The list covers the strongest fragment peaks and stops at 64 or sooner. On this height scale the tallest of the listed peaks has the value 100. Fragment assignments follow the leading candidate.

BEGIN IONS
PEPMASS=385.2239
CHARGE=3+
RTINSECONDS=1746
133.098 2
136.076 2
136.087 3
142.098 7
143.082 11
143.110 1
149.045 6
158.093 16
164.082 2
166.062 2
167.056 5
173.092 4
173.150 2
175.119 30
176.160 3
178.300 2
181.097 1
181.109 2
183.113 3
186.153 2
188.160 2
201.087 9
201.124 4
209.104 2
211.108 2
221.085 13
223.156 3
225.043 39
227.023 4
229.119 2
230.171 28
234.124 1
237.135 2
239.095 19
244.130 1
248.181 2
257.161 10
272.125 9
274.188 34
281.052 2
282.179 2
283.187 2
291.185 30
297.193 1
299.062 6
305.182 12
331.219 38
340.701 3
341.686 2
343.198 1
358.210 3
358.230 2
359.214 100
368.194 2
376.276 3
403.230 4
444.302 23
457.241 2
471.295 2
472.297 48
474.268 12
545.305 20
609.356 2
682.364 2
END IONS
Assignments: 175.119 y1, 274.188 y2, 403.230 y3, 474.268 y4, 545.305 y5, 682.364 y6, 341.686 y6^2+, 359.214 b1, 472.297 b2, 609.356 b3, 305.182 b3^2+, 340.701 b4^2+, 158.093 y1-NH3, 257.161 y2-NH3, 457.241 y4-NH3, 331.219 a1, 444.302 a2, 143.082 int(AA), 173.092 int(AE-CO), 181.109 int(HA-CO), 201.087 int(AE), 201.124 int(EV-CO), 209.104 int(HA), 211.108 int(EV-H2O), 229.119 int(EV), 272.125 int(AAE), 230.171 intact tag
Putative peptide: [TMT6plex]-ELHAAEVR, probability 0.99
Molecular formula: C47[13C]4H85N14[15N]O15
Matched intensity: 70%
Backbone bonds with an ion: 7 of 7
Observed mass: 1152.650 Da
Order not shown by the fragments: none

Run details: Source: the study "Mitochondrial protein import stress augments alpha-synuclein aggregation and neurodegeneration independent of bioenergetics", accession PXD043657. Species: Mus musculus. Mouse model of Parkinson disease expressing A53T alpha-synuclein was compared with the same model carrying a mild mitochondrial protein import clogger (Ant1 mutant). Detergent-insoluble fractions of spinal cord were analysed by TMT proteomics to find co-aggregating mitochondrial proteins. Recorded for this sample: material: spinal cord, Triton X-100 insoluble fraction; extract: 0.5% Triton X-100 insoluble fraction. The protease here was trypsin. Acquired on Orbitrap Fusion Lumos.